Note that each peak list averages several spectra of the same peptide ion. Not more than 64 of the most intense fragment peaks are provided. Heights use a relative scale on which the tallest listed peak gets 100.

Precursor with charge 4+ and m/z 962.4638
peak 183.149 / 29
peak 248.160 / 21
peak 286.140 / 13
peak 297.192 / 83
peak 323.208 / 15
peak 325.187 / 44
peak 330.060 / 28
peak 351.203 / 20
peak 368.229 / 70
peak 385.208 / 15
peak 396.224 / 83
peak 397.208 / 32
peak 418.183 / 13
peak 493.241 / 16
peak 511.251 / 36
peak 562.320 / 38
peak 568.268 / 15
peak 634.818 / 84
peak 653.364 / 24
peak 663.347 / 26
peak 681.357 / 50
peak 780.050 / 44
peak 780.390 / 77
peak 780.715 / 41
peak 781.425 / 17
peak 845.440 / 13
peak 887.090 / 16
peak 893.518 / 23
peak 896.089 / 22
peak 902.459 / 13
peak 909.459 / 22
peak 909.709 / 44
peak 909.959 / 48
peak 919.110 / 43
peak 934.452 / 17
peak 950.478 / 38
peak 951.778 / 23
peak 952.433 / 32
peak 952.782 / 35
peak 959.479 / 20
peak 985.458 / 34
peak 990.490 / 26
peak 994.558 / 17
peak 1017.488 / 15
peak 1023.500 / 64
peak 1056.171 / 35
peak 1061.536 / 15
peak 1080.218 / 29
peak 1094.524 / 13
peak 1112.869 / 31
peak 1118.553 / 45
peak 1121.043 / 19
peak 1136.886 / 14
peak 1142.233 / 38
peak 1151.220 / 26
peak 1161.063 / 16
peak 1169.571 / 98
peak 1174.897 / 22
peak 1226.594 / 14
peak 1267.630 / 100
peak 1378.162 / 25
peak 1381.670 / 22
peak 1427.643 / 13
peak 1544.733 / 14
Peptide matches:
1. GGPLADGIVITPS(ph)HNPPEDGGIKYNPPNGGPADTNVTK [75%]
2. GGPLADGIVIT(ph)PSHNPPEDGGIKYNPPNGGPADTNVTK [20%]
Fragment assignments for the first candidate:
248.160,y2
286.140,int DGI
297.192,a4
325.187,b4
368.229,a5
385.208,int DGIV
396.224,b5
397.208,int PLAD
493.241,b6-H2O
511.251,b6
562.320,y5
568.268,b7
653.364,a8
663.347,b8-H2O
681.357,b8
780.050,y23³⁺
780.390,y23³⁺ 13C
780.715,y23³⁺ 13C2
845.440,y8
893.518,b10
902.459,y9
950.478,y19²⁺
959.479,y10
985.458,y28³⁺
994.558,b11
1056.171,y30³⁺
1112.869,y32³⁺
1121.043,y22²⁺
1151.220,y33³⁺
1161.063,y23-NH3²⁺
1169.571,y23²⁺
1174.897,y34³⁺
1226.594,y24²⁺
1267.630,y13
1378.162,y27-H3PO4²⁺
1381.670,y14
1544.733,y15

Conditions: In terms of species, the sample is from Escherichia coli. These are HCD spectra.